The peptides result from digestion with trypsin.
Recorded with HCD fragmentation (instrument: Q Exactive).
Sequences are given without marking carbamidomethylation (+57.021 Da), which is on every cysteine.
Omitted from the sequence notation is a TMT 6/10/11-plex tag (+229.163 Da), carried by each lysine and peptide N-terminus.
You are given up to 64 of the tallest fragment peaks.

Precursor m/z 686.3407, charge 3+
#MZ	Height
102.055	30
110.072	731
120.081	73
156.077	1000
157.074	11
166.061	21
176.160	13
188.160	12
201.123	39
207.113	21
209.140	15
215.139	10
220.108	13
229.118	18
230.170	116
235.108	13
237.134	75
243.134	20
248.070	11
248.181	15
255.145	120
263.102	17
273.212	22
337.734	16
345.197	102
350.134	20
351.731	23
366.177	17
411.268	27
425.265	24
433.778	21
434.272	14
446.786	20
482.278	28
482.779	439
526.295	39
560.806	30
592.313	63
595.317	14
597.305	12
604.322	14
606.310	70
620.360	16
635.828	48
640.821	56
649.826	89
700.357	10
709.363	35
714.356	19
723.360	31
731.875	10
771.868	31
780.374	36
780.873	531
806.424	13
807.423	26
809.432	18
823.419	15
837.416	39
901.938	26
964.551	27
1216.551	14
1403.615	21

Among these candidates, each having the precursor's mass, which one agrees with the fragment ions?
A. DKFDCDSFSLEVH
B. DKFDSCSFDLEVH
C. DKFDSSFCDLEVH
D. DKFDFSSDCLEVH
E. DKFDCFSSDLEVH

Answer: B
Counting the matched b and y ions gives 10 for A, 14 for B, 12 for C, 10 for D and 11 for E.

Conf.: 99%
Annotation: 102.055 -> imm(E), 110.072 -> imm(H), 120.081 -> imm(F), 156.077 -> y1, 201.123 -> int. DL-CO, 207.113 -> int. SF-CO, 215.139 -> int. LE-CO, 229.118 -> int. DL, 230.170 -> intact tag, 235.108 -> int. SF, 237.134 -> y2-H2O, 243.134 -> int. LE, 248.070 -> int. SC, 255.145 -> y2, 263.102 -> int. FD, 345.197 -> b1, 350.134 -> int. FDS, 351.731 -> b2++, 366.177 -> y3-H2O, 425.265 -> b3++, 482.779 -> b4++, 526.295 -> b5++, 597.305 -> b6-H2O++, 606.310 -> b6++, 620.360 -> int. KFD, 640.821 -> b7-H2O++, 649.826 -> b7++, 714.356 -> b8-H2O++, 723.360 -> b8++, 771.868 -> b9-H2O++, 780.873 -> b9++, 837.416 -> b10++, 901.938 -> b11++, 964.551 -> b4